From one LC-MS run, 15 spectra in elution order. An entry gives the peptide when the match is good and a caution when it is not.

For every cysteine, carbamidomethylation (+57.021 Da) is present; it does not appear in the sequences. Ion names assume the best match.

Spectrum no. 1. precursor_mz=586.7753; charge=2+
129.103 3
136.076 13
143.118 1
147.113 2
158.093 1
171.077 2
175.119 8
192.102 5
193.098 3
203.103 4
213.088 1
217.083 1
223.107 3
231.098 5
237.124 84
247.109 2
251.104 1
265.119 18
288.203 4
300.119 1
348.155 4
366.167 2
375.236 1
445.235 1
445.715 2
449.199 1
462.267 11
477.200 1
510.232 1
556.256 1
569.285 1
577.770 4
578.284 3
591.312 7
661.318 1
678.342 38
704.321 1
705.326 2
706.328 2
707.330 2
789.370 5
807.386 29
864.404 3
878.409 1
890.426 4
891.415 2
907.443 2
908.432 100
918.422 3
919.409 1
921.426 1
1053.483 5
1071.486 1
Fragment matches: 136.08 -> imm Y, 158.09 -> y1-NH3+, 175.12 -> y1+, 203.10 -> int. TE-CO, 213.09 -> int. TE-H2O, 217.08 -> int. ES, 231.10 -> int. TE, 237.12 -> a2+, 247.11 -> b2-H2O+, 265.12 -> b2+, 288.20 -> y2+, 348.16 -> b3-H2O+, 366.17 -> b3+, 375.24 -> y3+, 445.72 -> y8-H2O++, 462.27 -> y4+, 477.20 -> b4-H2O+, 577.77 -> precursor-H2O++, 591.31 -> y5+, 661.32 -> y6-NH3+, 678.34 -> y6+, 789.37 -> y7-H2O+, 807.39 -> y7+, 890.43 -> y8-H2O+, 908.43 -> y8+, 1053.48 -> y9-H2O+
Shortlist:
1. TYTESQ[Deamidated]SSLR (99%)
Cleavages seen: 8 of 9
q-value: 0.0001
Source protein: PDZ and LIM domain protein 2 (PDLIM2, Q96JY6)
Protein positions: 110-119
Taxon: Homo sapiens

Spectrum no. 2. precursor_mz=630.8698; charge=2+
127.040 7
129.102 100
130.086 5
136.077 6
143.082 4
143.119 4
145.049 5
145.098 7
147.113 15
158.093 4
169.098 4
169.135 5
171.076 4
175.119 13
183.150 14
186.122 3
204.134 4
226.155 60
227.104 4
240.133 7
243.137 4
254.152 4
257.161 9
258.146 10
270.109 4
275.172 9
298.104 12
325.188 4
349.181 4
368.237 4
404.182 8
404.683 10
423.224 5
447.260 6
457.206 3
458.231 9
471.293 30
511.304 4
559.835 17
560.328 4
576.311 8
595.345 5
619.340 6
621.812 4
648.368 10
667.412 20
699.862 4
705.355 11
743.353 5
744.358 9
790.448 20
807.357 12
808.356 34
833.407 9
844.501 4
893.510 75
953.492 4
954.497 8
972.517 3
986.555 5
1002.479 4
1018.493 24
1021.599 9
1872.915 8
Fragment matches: 129.10 -> y1-H2O+, 130.09 -> y1-NH3+, 143.08 -> b2+, 147.11 -> y1+, 240.13 -> b3+, 257.16 -> y2-H2O+, 258.15 -> y2-NH3+, 275.17 -> y2+, 325.19 -> int. PVQ, 423.22 -> int. PEPV, 447.26 -> y8++, 471.29 -> y4+, 511.30 -> y9++, 559.84 -> y10++, 576.31 -> b6-H2O+, 595.35 -> y11++, 648.37 -> int. PKPEPV, 667.41 -> y6+, 790.45 -> b8+, 893.51 -> y8+, 986.56 -> b10+, 1021.60 -> y9+
Shortlist:
1. AAPKPEPVPVQK (99%)
Cleavages seen: 8 of 11
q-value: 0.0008
Source protein: PDZ and LIM domain protein 5 (PDLIM5, Q96HC4)
Protein positions: 86-97
Taxon: Homo sapiens
Specificity: one end was not made by the enzyme

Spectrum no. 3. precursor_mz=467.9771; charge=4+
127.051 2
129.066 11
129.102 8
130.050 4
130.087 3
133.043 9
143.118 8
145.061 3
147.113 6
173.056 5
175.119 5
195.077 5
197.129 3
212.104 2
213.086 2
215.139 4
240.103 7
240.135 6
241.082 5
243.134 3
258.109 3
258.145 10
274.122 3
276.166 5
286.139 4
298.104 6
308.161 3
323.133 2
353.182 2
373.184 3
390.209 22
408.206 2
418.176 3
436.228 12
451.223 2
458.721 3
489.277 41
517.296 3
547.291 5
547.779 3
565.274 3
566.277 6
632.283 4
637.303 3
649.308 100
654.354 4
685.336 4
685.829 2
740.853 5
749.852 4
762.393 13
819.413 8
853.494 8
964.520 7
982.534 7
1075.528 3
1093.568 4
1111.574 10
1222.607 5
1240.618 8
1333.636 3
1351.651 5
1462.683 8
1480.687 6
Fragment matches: 129.10 -> y1-H2O+, 130.09 -> y1-NH3+, 147.11 -> y1+, 241.08 -> b2-NH3+, 258.11 -> b2+, 353.18 -> b3-H2O+, 517.30 -> y4+, 547.29 -> y9-H2O++, 547.78 -> y9-NH3++, 654.35 -> y5+, 685.34 -> y11++, 740.85 -> y12-H2O++, 749.85 -> y12++, 853.49 -> y7+, 964.52 -> y8-H2O+, 982.53 -> y8+, 1093.57 -> y9-H2O+, 1111.57 -> y9+, 1222.61 -> y10-H2O+, 1240.62 -> y10+, 1351.65 -> y11-H2O+, 1480.69 -> y12-H2O+
Shortlist:
1. EQLEEEEEAKHNLE[Methyl]K (40%)
2. EQLEEEEEAK[Methyl]HNLEK (15%)

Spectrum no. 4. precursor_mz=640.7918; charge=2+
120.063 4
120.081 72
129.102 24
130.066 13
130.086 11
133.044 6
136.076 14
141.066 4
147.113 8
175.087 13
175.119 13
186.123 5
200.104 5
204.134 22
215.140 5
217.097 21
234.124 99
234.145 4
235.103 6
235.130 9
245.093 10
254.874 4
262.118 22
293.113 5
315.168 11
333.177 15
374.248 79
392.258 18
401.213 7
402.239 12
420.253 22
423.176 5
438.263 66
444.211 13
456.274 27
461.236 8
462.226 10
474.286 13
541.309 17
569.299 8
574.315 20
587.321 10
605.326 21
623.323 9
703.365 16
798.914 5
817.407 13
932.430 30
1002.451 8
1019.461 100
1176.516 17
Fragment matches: 120.08 -> imm F, 129.10 -> y1-H2O+, 130.09 -> y1-NH3+, 147.11 -> y1+, 186.12 -> y2-H2O+, 204.13 -> y2+, 234.12 -> a2+, 245.09 -> b2-NH3+, 262.12 -> b2+, 315.17 -> y3-H2O+, 333.18 -> y3+, 444.21 -> y4-NH3+, 461.24 -> y4+, 574.32 -> y5+, 703.37 -> y6+, 817.41 -> y7+, 932.43 -> y8+, 1019.46 -> y9+
Shortlist:
1. NFSDNQ[Deamidated]LQEGK (85%)
2. NFSDN[Deamidated]QLQEGK (15%)
Cleavages seen: 9 of 10
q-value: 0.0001
Source protein: Transgelin-2 (TAGLN2, P37802)
Protein positions: 161-171
Taxon: Homo sapiens

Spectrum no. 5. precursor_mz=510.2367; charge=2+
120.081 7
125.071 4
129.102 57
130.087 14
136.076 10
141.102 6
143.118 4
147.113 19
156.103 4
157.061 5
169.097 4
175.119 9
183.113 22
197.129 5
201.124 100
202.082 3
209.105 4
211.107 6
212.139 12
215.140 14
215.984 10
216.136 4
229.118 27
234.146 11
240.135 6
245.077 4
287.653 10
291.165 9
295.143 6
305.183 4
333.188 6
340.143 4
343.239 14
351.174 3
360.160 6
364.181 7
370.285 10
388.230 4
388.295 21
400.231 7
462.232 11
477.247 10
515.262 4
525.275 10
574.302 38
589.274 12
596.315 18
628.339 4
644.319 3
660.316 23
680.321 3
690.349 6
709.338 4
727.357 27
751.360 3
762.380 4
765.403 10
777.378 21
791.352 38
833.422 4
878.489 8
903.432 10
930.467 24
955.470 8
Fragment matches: 129.10 -> y1-H2O+, 130.09 -> y1-NH3+, 147.11 -> y1+, 201.12 -> a2+, 211.11 -> b2-H2O+, 216.14 -> y2-H2O+, 229.12 -> b2+, 234.15 -> y2+, 295.14 -> y5++, 305.18 -> y3+, 340.14 -> int. MAH, 360.16 -> b3+, 589.27 -> y5+, 596.32 -> y6-CH4SO+, 660.32 -> y6+, 727.36 -> y7-CH4SO+, 791.35 -> y7+
Shortlist:
1. DLMAHM[Oxidation]ASK (98%)
Cleavages seen: 6 of 8
Source protein: Glyceraldehyde-3-phosphate dehydrogenase (GAPDH, P04406)
Protein positions: 326-334
Taxon: Homo sapiens
Specificity: one end was not made by the enzyme

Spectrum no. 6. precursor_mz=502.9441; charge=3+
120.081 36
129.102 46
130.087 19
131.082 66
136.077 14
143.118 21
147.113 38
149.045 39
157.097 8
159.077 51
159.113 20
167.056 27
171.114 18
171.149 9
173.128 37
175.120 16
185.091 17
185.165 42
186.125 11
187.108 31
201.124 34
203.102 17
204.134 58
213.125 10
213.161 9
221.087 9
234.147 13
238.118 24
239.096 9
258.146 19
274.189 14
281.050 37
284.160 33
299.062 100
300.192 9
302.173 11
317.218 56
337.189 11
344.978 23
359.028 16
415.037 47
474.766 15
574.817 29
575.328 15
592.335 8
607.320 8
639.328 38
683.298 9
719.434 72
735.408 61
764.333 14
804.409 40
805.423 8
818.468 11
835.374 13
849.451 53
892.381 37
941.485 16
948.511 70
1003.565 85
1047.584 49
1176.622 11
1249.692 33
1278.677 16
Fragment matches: 129.10 -> y1-H2O+, 130.09 -> y1-NH3+, 131.08 -> a2+, 136.08 -> imm Y, 147.11 -> y1+, 159.08 -> b2+, 186.13 -> y2-H2O+, 187.11 -> y2-NH3+, 204.13 -> y2+, 258.15 -> b3+, 284.16 -> int. VTT-H2O, 300.19 -> int. TVV, 302.17 -> int. VTT, 474.77 -> y8++, 574.82 -> y10++, 735.41 -> y6+, 849.45 -> y7+, 948.51 -> y8+, 1047.58 -> y9+, 1249.69 -> y11+
Shortlist:
1. SAVTTVVNPK[Methyl]YEGK (65%)
2. SAVTTVVNPKYE[Methyl]GK (20%)
Source protein: Integrin beta-1 (ITGB1, P05556)
Protein positions: 785-798
Taxon: Homo sapiens

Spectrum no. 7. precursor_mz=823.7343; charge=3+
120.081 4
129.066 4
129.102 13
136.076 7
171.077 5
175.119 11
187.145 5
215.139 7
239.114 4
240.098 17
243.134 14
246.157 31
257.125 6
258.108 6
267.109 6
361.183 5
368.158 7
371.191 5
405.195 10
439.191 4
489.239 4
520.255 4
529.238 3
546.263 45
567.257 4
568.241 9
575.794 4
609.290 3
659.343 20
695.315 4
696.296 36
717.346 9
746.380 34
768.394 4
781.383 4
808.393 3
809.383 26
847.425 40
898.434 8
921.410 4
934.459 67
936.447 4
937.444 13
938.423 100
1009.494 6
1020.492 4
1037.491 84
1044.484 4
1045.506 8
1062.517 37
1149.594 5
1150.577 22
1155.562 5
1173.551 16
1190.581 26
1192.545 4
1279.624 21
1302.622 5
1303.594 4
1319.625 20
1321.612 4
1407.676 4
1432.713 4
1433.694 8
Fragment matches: 175.12 -> y1+, 215.14 -> int. LE-CO, 239.11 -> a2+, 243.13 -> int. LE, 246.16 -> y2+, 257.13 -> int. QQ, 258.11 -> int. Q[Deamidated]Q, 267.11 -> b2+, 361.18 -> y3+, 368.16 -> b3+, 371.19 -> int. Q[Deamidated]QL, 405.20 -> b7++, 439.19 -> b4+, 489.24 -> y4+, 529.24 -> y5-NH3+, 546.26 -> y5+, 568.24 -> b5+, 575.79 -> b10++, 659.34 -> y6+, 696.30 -> b6+, 746.38 -> y7+, 781.38 -> a7+, 809.38 -> b7+, 847.43 -> y8+, 921.41 -> b8-NH3+, 934.46 -> y9+, 938.42 -> b8+, 1009.49 -> a9+, 1037.49 -> b9+, 1045.51 -> y10-NH3+, 1062.52 -> y10+, 1150.58 -> b10+, 1173.55 -> y11-NH3+, 1190.58 -> y11+, 1279.62 -> b11+, 1319.63 -> y12+, 1407.68 -> b12+, 1432.71 -> y13+
Shortlist:
1. HETAQ[Deamidated]QLEVLEQQSTSLGQDAR (65%)
2. HETAQQ[Deamidated]LEVLEQQSTSLGQDAR (30%)
Source protein: Laminin subunit alpha-5 (LAMA5, O15230)
Protein positions: 2227-2248
Taxon: Homo sapiens

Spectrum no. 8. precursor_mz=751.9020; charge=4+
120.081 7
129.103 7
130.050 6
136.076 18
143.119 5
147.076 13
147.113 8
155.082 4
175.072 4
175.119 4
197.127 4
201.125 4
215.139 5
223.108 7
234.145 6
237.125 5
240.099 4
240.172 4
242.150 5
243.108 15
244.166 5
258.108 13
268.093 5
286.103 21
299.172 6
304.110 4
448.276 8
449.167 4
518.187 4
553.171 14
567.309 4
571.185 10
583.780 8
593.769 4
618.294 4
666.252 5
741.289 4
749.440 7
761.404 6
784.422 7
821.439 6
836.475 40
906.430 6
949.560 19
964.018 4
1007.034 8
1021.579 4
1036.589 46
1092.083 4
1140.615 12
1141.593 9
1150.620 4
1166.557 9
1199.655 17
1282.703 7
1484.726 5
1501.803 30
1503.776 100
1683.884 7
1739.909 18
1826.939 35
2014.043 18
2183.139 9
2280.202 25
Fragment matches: 120.08 -> imm F, 129.10 -> y1-H2O+, 147.11 -> y1+, 243.11 -> b3+, 244.17 -> y2+, 299.17 -> int. GQI, 784.42 -> y24+++, 1007.03 -> y20++, 1021.58 -> y10+, 1092.08 -> y22++, 1140.62 -> y23++, 1150.62 -> y11+, 1739.91 -> y17+, 1826.94 -> y18+, 2183.14 -> y22+, 2280.20 -> y23+
Shortlist:
1. GGQIGLQAPGLSVSGPQGHLESGSGK[Methyl]VTFPK (35%)

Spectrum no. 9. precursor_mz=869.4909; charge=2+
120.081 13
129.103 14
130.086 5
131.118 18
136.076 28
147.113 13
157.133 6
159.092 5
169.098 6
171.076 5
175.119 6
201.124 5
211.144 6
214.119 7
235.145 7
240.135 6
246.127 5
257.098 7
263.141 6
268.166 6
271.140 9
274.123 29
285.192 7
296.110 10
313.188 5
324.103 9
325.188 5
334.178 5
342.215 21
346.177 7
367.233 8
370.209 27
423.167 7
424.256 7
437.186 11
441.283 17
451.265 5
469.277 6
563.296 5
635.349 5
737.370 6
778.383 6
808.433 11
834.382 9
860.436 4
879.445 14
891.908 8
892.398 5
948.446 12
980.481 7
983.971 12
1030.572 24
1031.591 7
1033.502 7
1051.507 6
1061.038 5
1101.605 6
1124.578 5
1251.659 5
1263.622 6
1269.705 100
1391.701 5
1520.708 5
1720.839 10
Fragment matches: 129.10 -> a2+, 130.09 -> y1-NH3+, 147.11 -> y1+, 214.12 -> b3+, 240.14 -> int. PAA, 268.17 -> int. VPA, 271.14 -> int. GGVG, 285.19 -> a4+, 313.19 -> b4+, 325.19 -> int. GVPA, 342.22 -> a5+, 370.21 -> b5+, 441.28 -> a6+, 451.27 -> b6-H2O+, 469.28 -> b6+, 635.35 -> y13++, 1030.57 -> y10+, 1101.61 -> y11+, 1269.71 -> y13+
Shortlist:
1. VGGVGVPAAPSITAVTVN[Deamidated]K (85%)
Cleavages seen: 7 of 18
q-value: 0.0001
Source protein: Keratin, type II cuticular Hb4 (KRT84, Q9NSB2)
Protein positions: 126-144
Taxon: Homo sapiens

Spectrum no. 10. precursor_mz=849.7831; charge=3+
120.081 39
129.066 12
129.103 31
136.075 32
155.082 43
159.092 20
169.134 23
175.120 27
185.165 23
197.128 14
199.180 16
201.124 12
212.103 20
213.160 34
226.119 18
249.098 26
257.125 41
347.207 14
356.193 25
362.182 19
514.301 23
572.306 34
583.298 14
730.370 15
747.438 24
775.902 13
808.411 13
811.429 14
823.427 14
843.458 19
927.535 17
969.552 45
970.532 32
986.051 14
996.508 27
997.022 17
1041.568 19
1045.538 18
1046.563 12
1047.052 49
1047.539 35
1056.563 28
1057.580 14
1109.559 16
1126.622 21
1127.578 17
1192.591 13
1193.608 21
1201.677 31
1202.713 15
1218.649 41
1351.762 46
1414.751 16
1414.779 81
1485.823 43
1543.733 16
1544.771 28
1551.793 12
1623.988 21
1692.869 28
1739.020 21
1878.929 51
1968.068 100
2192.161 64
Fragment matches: none
Shortlist: none found

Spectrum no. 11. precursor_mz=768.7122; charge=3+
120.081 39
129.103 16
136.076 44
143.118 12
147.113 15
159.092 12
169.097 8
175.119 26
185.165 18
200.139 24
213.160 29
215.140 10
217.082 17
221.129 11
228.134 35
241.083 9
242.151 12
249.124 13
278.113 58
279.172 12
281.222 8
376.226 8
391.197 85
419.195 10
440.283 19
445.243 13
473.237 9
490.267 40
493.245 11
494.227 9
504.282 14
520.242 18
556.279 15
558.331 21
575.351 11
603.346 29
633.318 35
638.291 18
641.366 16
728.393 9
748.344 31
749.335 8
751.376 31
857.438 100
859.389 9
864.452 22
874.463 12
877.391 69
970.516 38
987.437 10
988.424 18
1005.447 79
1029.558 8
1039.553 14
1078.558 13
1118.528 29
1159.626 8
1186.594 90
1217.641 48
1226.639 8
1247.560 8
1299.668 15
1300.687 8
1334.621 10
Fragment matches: 175.12 -> y1+, 217.08 -> int. ES, 242.15 -> int. LQ, 391.20 -> y3+, 494.23 -> y8-H2O++, 520.24 -> y4+, 633.32 -> y5+, 641.37 -> b5+, 728.39 -> b6+, 748.34 -> y6+, 857.44 -> b7+, 859.39 -> y7-H2O+, 877.39 -> y7+, 970.52 -> b8+, 987.44 -> y8-H2O+, 988.42 -> y8-NH3+, 1005.45 -> y8+, 1039.55 -> b9-H2O+, 1118.53 -> y9+, 1186.59 -> b10+, 1247.56 -> y10+, 1299.67 -> b11+, 1334.62 -> y11+
Shortlist:
1. IRELESQ[Deamidated]ISELQEDLESER (99%)
Cleavages seen: 13 of 18
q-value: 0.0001
Source protein: Myosin-9 (MYH9, P35579)
Protein positions: 1106-1124
Taxon: Homo sapiens

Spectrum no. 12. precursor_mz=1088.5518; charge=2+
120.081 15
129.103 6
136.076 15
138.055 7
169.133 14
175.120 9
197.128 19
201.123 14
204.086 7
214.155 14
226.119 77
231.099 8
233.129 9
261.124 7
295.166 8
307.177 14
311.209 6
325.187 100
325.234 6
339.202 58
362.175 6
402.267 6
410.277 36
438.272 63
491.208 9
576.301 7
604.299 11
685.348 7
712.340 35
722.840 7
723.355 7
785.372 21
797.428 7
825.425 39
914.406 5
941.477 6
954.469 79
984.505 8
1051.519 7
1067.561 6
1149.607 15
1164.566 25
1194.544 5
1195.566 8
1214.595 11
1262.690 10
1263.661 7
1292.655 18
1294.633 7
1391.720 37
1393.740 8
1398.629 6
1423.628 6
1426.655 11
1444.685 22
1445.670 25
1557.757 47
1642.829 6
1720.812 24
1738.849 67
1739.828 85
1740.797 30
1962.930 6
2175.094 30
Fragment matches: 120.08 -> imm F, 136.08 -> imm Y, 169.13 -> a2+, 197.13 -> b2+, 295.17 -> y2+, 307.18 -> b3-H2O+, 325.19 -> b3+, 339.20 -> int. PQI, 410.28 -> a4+, 438.27 -> b4+, 604.30 -> int. PYTEL, 785.37 -> y6+, 914.41 -> y7+, 941.48 -> b17++, 1149.61 -> b11+, 1164.57 -> y9+, 1262.69 -> b12+, 1391.72 -> b13+, 1720.81 -> y15-H2O+, 1738.85 -> y15+, 1962.93 -> y17-NH3+
Shortlist:
1. VPQIPFGSSVHIEPYTELY (90%)
Cleavages seen: 8 of 18
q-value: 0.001
Source protein: Nidogen-1 (NID1, P14543)
Protein positions: 556-574
Taxon: Homo sapiens
Specificity: one end was not made by the enzyme

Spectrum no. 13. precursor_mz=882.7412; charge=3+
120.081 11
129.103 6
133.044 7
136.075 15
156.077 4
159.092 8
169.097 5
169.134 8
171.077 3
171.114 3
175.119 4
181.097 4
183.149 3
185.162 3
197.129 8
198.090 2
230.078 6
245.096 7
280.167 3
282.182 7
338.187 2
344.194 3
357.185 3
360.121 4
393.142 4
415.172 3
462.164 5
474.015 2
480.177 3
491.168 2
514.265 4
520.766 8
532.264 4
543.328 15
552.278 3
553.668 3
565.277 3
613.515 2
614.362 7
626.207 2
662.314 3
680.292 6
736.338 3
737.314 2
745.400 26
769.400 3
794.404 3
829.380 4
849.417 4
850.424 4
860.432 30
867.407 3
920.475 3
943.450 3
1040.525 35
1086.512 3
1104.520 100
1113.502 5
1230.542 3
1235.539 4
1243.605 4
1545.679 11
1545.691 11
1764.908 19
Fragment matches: 136.08 -> imm Y, 159.09 -> imm W, 169.10 -> int. PA, 175.12 -> y1+, 230.08 -> b2+, 245.10 -> int. MP[Oxidation], 282.18 -> int. PAL, 360.12 -> int. P[Oxidation]MN[Deamidated], 393.14 -> b3+, 462.16 -> b4-H2O+, 480.18 -> b4+, 543.33 -> y5+, 614.36 -> y6+, 626.21 -> b5-NH3+, 745.40 -> y7+, 860.43 -> y8+, 1086.51 -> y10-H2O+, 1104.52 -> y10+
Shortlist:
1. NDYSYWLSTPALMP[Oxidation]MN[Deamidated]MAPITGR (50%)
2. NDYSYWLSTPALMPM[Oxidation]N[Deamidated]MAPITGR (40%)
Source protein: Collagen alpha-3(IV) chain (COL4A3, Q01955)
Protein positions: 1517-1539
Taxon: Homo sapiens

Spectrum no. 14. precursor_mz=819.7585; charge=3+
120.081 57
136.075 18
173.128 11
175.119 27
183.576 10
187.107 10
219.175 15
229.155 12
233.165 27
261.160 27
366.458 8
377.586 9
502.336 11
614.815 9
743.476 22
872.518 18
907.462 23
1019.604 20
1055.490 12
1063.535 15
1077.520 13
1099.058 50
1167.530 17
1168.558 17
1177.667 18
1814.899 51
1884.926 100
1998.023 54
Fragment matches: 120.08 -> imm F, 175.12 -> y1+, 233.17 -> a2+, 261.16 -> b2+, 502.34 -> y4+, 743.48 -> y6+, 872.52 -> y7+, 907.46 -> y16++, 1019.60 -> y8+, 1063.54 -> y19++, 1099.06 -> y20++, 1167.53 -> b11+, 1177.67 -> y10+, 1884.93 -> y17+, 1998.02 -> y18+
Shortlist:
1. LFAQLAGEDAEISAFELQTILR, carrying a sodium ion in place of a proton (+21.982 Da) at an undetermined site (90%)
Source protein: Calpain-2 catalytic subunit (CAPN2, P17655)
Protein positions: 537-558
Taxon: Homo sapiens

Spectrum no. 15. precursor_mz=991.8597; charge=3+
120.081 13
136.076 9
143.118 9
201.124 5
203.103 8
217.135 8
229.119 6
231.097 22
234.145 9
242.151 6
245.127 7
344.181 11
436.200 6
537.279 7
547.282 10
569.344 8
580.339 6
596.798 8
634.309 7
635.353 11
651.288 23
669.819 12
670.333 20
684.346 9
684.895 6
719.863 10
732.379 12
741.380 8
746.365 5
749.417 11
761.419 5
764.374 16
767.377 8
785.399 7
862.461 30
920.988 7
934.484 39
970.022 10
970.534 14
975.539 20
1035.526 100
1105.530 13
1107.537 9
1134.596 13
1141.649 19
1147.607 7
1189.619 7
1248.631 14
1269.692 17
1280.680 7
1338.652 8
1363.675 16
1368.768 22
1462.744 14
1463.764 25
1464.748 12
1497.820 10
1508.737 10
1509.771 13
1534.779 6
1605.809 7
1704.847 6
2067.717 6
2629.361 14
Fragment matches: 143.12 -> imm K(ac), 201.12 -> int. VT, 203.10 -> a2+, 229.12 -> int. VE, 231.10 -> b2+, 234.15 -> y2+, 242.15 -> int. LQ, 344.18 -> b3+, 436.20 -> y4+, 635.35 -> b11++, 651.29 -> y6+, 684.90 -> b12++, 746.37 -> y7-H2O+, 749.42 -> b13++, 764.37 -> y7+, 934.48 -> y9+, 970.02 -> b17++, 1035.53 -> y10+, 1134.60 -> y11+, 1141.65 -> b10+, 1248.63 -> y12+, 1269.69 -> b11+, 1363.68 -> y13+, 1368.77 -> b12+, 1497.82 -> b13+, 1605.81 -> y15+, 1704.85 -> y16+
Shortlist:
1. TELADK[Acetyl]VTKLQVELDNVTGLLSQSDSK (60%)
2. TELADKVTK[Acetyl]LQVELDNVTGLLSQSDSK (30%)
Source protein: Myosin-9 (MYH9, P35579)
Protein positions: 1269-1295
Taxon: Homo sapiens

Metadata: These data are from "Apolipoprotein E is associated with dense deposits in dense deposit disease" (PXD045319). Organism: Homo sapiens. Experimental condition: material: laser-microdissected glomeruli (FFPE kidney biopsy). The peptides come from proteins digested with trypsin.